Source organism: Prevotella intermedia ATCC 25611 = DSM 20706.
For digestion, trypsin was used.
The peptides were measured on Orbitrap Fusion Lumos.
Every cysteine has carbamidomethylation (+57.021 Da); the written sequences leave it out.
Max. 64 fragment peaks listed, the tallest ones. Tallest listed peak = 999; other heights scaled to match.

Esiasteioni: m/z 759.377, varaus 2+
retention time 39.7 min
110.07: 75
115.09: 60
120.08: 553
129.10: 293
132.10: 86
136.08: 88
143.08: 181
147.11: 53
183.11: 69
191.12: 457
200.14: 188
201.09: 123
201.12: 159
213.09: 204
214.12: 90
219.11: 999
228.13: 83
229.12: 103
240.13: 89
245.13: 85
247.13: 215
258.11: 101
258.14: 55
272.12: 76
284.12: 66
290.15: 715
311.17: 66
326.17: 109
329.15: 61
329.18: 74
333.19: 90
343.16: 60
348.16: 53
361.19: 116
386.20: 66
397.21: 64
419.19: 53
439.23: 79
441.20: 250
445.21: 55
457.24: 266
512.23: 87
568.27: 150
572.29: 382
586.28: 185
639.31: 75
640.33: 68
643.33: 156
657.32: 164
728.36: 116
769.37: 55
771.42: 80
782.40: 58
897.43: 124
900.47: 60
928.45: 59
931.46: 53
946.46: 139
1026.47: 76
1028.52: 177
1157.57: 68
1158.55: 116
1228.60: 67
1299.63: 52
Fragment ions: 219.11 = b2, 290.15 = b3, 120.08 = imm F, 191.12 = a2, 572.29 = y5, 441.20 = internal-PDLD, 247.13 = y2, 213.09 = internal-PD, 200.14 = internal-KA, 143.08 = internal-AA, 1028.52 = y10, 643.33 = y6, 946.46 = b10, 201.09 = internal-AE, 361.19 = b4, 326.17 = internal-PDL, 229.12 = y2-H2O, 258.11 = internal-AEG, 214.12 = internal-AAA, 333.19 = a4, 240.13 = internal-EK-H2O, 132.10 = y1, 771.42 = y7, 272.12 = internal-AAE, 329.18 = internal-AEK, 1157.57 = y11, 1228.60 = y12, 284.12 = internal-APD, 386.20 = internal-GAEK, 311.17 = internal-AEK-H2O, 397.21 = internal-APDL, 329.15 = internal-AAEG, 115.09 = internal-AA-CO, 343.16 = internal-AAAE, 900.47 = y8, 928.45 = b10-H2O, 258.14 = internal-EK, 1299.63 = y13
Sequence: FAAAEGAEKAPDLDI
Probability: 0.99
Runners-up: none found
PTMs: none
Bond coverage: 10 of 14